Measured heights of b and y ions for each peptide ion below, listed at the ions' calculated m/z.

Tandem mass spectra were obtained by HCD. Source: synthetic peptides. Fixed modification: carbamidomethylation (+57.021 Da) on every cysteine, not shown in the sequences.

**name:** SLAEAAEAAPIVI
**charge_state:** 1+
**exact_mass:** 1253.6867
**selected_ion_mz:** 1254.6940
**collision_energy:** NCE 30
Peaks
#1 [201.123,10.2] "b2"
#2 [231.170,22.7] "y2"
#3 [272.160,18.2] "b3"
#4 [441.307,100.0] "y4"
#5 [472.240,46.1] "b5"
#6 [512.344,22.4] "y5"
#7 [543.277,75.2] "b6"
#8 [672.320,79.5] "b7"
#9 [743.357,94.8] "b8"
#10 [814.394,39.7] "b9"
#11 [911.447,6.4] "b10"
$$$$

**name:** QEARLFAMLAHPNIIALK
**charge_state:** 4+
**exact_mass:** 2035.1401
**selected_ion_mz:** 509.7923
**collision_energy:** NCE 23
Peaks
#1 [147.113,9.6] "y1"
#2 [258.108,3.2] "b2"
#3 [260.197,4.1] "y2"
#4 [331.234,3.4] "y3"
#5 [373.203,1.7] "b6(2+)"
#6 [384.753,39.4] "y7(2+)"
#7 [407.578,8.4] "y11(3+)"
#8 [408.722,1.3] "b7(2+)"
#9 [431.257,5.5] "y12(3+)"
#10 [444.318,1.9] "y4"
#11 [453.282,6.9] "y8(2+)"
#12 [480.279,1.8] "y13(3+)"
#13 [488.801,18.6] "y9(2+)"
#14 [545.343,46.4] "y10(2+)"
#15 [557.402,1.4] "y5"
#16 [570.008,7.1] "y15(3+)"
#17 [593.687,32.4] "y16(3+)"
#18 [610.863,62.5] "y11(2+)"
#19 [634.832,4.1] "b11(2+)"
#20 [636.701,14.6] "y17(3+)"
#21 [646.381,100.0] "y12(2+)"
#22 [671.445,3.6] "y6"
#23 [719.916,9.0] "y13(2+)"
#24 [768.498,21.9] "y7"
#25 [888.983,6.2] "b16(2+)"
#26 [1131.598,1.4] "b10"
$$$$

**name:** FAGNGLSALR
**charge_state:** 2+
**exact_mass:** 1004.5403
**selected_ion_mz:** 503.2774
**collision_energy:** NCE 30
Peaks
#1 [175.119,12.4] "y1"
#2 [219.113,43.1] "b2"
#3 [276.134,11.1] "b3"
#4 [288.203,5.5] "y2"
#5 [359.240,4.9] "y3"
#6 [390.177,2.6] "b4"
#7 [429.743,3.2] "y9(2+)"
#8 [446.272,34.7] "y4"
#9 [559.356,13.2] "y5"
#10 [616.378,32.9] "y6"
#11 [730.421,17.1] "y7"
#12 [787.442,100.0] "y8"
#13 [858.479,32.1] "y9"
$$$$

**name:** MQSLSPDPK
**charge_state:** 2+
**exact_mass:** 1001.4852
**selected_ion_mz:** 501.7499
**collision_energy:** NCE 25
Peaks
#1 [147.113,2.2] "y1"
#2 [244.166,86.6] "y2"
#3 [260.106,59.2] "b2"
#4 [272.142,0.1] "y5(2+)"
#5 [328.684,0.1] "y6(2+)"
#6 [347.138,12.2] "b3"
#7 [359.193,0.7] "y3"
#8 [372.200,0.1] "y7(2+)"
#9 [436.230,7.7] "y8(2+)"
#10 [456.245,11.2] "y4"
#11 [460.222,3.6] "b4"
#12 [543.277,17.5] "y5"
#13 [547.254,8.3] "b5"
#14 [644.307,0.2] "b6"
#15 [656.361,11.5] "y6"
#16 [743.393,100.0] "y7"
#17 [759.334,10.5] "b7"
#18 [856.387,0.1] "b8"
#19 [871.452,9.3] "y8"
$$$$

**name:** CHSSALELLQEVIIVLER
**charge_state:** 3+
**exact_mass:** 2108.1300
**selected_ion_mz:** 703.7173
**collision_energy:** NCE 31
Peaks
#1 [175.119,20.7] "y1"
#2 [298.097,9.0] "b2"
#3 [304.162,15.7] "y2"
#4 [393.166,10.4] "b7(2+)"
#5 [417.246,24.3] "y3"
#6 [449.708,29.3] "b8(2+)"
#7 [506.250,21.5] "b9(2+)"
#8 [516.314,59.7] "y4"
#9 [543.198,9.3] "b5"
#10 [570.279,11.0] "b10(2+)"
#11 [629.398,74.5] "y5"
#12 [634.801,30.7] "b11(2+)"
#13 [656.282,13.6] "b6"
#14 [684.335,9.7] "b12(2+)"
#15 [740.877,2.7] "b13(2+)"
#16 [742.482,100.0] "y6"
#17 [785.325,87.2] "b7"
#18 [841.551,51.8] "y7"
#19 [898.409,92.7] "b8"
#20 [970.593,59.0] "y8"
#21 [1011.493,34.7] "b9"
#22 [1098.652,49.1] "y9"
#23 [1139.551,3.7] "b10"
#24 [1268.594,7.9] "b11"
#25 [1367.662,4.1] "b12"
$$$$

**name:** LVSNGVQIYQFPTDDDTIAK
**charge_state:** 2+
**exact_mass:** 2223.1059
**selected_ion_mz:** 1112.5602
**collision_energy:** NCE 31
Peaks
#1 [147.113,5.1] "y1"
#2 [213.160,11.6] "b2"
#3 [218.150,16.6] "y2"
#4 [432.282,7.4] "y4"
#5 [471.256,12.2] "b5"
#6 [547.309,10.5] "y5"
#7 [570.325,8.9] "b6"
#8 [662.336,21.1] "y6"
#9 [698.383,8.6] "b7"
#10 [777.362,5.2] "y7"
#11 [811.467,11.5] "b8"
#12 [974.531,5.2] "b9"
#13 [975.463,100.0] "y9"
#14 [1122.531,56.2] "y10"
#15 [1250.590,13.4] "y11"
#16 [1413.653,44.0] "y12"
#17 [1526.737,13.5] "y13"
$$$$

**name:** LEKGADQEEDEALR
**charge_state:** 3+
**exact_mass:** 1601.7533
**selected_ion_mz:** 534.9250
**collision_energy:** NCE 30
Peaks
#1 [175.119,30.1] "y1"
#2 [243.134,10.9] "b2"
#3 [288.203,19.2] "y2"
#4 [359.240,32.5] "y3"
#5 [371.690,12.9] "b7(2+)"
#6 [488.283,34.9] "y4"
#7 [603.310,100.0] "y5"
#8 [614.314,26.5] "b6"
#9 [680.821,22.9] "y12(2+)"
#10 [732.352,78.2] "y6"
#11 [745.342,24.5] "y13(2+)"
#12 [861.395,34.8] "y7"
#13 [871.416,20.6] "b8"
$$$$

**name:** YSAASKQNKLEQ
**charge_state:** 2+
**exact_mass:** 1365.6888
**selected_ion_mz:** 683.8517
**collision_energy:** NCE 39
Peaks
#1 [147.076,100.0] "y1"
#2 [251.103,79.2] "b2"
#3 [276.119,14.7] "y2"
#4 [322.140,41.2] "b3"
#5 [389.203,6.2] "y3"
#6 [393.177,12.9] "b4"
#7 [444.251,6.2] "y7(2+)"
#8 [480.209,6.1] "b5"
#9 [487.767,7.6] "y8(2+)"
#10 [517.298,24.3] "y4"
#11 [523.285,7.7] "y9(2+)"
#12 [546.296,9.4] "b10(2+)"
#13 [558.804,4.5] "y10(2+)"
#14 [602.320,9.1] "y11(2+)"
#15 [608.304,4.6] "b6"
#16 [610.817,2.3] "b11(2+)"
#17 [631.341,20.8] "y5"
#18 [736.362,13.7] "b7"
#19 [759.400,10.4] "y6"
#20 [850.405,9.9] "b8"
#21 [887.495,12.8] "y7"
#22 [974.527,18.2] "y8"
#23 [978.500,4.6] "b9"
#24 [1045.564,9.5] "y9"
#25 [1091.584,4.2] "b10"
#26 [1116.601,6.4] "y10"
#27 [1203.633,4.9] "y11"
#28 [1220.627,1.9] "b11"
$$$$

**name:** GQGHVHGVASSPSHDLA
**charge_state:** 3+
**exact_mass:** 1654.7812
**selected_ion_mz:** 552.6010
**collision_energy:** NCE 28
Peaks
#1 [186.087,22.2] "b2"
#2 [203.139,6.6] "y2"
#3 [243.109,2.8] "b3"
#4 [308.651,14.2] "b6(2+)"
#5 [318.166,1.7] "y3"
#6 [320.158,13.6] "y6(2+)"
#7 [337.162,38.8] "b7(2+)"
#8 [363.674,7.0] "y7(2+)"
#9 [380.168,4.2] "b4"
#10 [386.696,100.0] "b8(2+)"
#11 [407.190,3.6] "y8(2+)"
#12 [422.215,78.5] "b9(2+)"
#13 [442.709,2.7] "y9(2+)"
#14 [455.225,9.3] "y4"
#15 [465.731,26.1] "b10(2+)"
#16 [479.236,11.6] "b5"
#17 [492.243,1.9] "y10(2+)"
#18 [509.247,17.2] "b11(2+)"
#19 [520.754,1.3] "y11(2+)"
#20 [542.257,4.2] "y5"
#21 [557.773,0.9] "b12(2+)"
#22 [589.283,4.3] "y12(2+)"
#23 [601.289,4.5] "b13(2+)"
#24 [616.295,12.0] "b6"
#25 [638.818,4.3] "y13(2+)"
#26 [639.310,53.4] "y6"
#27 [669.819,5.1] "b14(2+)"
#28 [673.316,11.6] "b7"
#29 [707.347,5.9] "y14(2+)"
#30 [726.342,20.0] "y7"
#31 [727.332,20.2] "b15(2+)"
#32 [735.858,48.1] "y15(2+)"
#33 [772.385,10.0] "b8"
#34 [783.874,4.9] "b16(2+)"
#35 [813.374,31.5] "y8"
#36 [843.422,5.6] "b9"
#37 [884.411,40.0] "y9"
#38 [930.454,1.7] "b10"
#39 [983.479,2.1] "y10"
#40 [1017.486,1.8] "b11"
#41 [1040.501,4.3] "y11"
#42 [1177.560,1.1] "y12"
$$$$